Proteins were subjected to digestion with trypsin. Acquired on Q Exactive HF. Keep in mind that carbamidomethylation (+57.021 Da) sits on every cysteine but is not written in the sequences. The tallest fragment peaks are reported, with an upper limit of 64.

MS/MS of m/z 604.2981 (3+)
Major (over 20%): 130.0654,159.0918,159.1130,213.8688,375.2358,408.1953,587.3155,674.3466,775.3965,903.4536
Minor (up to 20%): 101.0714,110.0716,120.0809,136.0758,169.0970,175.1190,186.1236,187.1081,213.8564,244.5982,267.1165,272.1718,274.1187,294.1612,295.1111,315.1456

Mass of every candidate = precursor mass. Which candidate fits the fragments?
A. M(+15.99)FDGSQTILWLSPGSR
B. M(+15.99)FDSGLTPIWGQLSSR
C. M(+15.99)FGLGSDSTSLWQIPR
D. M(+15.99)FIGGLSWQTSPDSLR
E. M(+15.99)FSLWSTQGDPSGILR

D, peptide M(+15.99)FIGGLSWQTSPDSLR.

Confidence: 99%
Marked peaks: 175.12 y1, 375.24 y3, 587.32 y5, 294.16 y5++, 674.35 y6, 775.40 y7, 903.45 y8, 295.11 b2, 408.20 b3, 267.12 a2, 274.12 int SW, 315.15 int WQ, 101.07 Imm-Q, 120.08 Imm-F, 159.09 Imm-W